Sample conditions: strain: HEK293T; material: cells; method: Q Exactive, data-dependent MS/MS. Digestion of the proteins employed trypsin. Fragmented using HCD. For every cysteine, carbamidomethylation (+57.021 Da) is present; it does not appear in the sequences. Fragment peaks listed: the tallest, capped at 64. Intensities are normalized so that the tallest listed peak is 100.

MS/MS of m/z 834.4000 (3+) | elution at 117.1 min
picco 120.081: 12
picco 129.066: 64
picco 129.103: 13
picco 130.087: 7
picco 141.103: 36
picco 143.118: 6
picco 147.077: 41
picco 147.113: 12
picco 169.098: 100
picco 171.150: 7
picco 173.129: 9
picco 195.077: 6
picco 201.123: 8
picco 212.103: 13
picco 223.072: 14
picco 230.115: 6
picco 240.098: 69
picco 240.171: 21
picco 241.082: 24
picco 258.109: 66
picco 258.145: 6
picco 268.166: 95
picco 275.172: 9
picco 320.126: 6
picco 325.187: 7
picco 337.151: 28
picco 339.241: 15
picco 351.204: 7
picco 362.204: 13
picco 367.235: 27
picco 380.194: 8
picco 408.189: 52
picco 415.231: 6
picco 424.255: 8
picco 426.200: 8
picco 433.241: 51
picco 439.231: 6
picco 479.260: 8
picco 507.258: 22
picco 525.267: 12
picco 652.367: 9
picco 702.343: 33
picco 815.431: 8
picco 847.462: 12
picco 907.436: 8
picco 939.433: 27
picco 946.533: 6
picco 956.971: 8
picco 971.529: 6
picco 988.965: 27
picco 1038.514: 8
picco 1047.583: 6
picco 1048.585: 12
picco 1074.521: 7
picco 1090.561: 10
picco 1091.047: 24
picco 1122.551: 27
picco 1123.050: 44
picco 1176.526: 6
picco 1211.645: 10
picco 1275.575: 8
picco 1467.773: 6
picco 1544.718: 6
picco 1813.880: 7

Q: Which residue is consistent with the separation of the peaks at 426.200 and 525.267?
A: Gap of 99.067 observed, consistent with residue mass 99.068 for valine (V).

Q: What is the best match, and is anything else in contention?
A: EQPAVVGLDSEEM[Oxidation]ERLPGDASQK
Probability: 99%

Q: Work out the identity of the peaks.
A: 129.103 (y1-18); 130.087 (y1-17); 141.103 (internal PA-28); 147.113 (y1); 169.098 (internal PA); 230.115 (a2); 240.098 (b2-18); 241.082 (b2-17); 258.109 (b2); 258.145 (y2-17); 268.166 (internal PAV); 275.172 (y2); 337.151 (b3-18); 362.204 (y3); 367.235 (internal PAVV); 408.189 (b4-18); 415.231 (y4-18); 424.255 (internal PAVVG); 426.200 (b4); 433.241 (y4); 507.258 (b5-18); 525.267 (b5); 702.343 (y7); 815.431 (y8); 907.436 (y17-64^2); 939.433 (y17^2); 956.971 (y18-64^2); 971.529 (y9); 988.965 (y18^2); 1122.551 (y21^2); 1123.050 (y21^2 M+1)

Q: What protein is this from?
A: mRNA-decapping enzyme 1A (DCP1A, Q9NPI6), residues 230 to 252.

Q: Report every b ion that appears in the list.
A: b2, b4 and b5.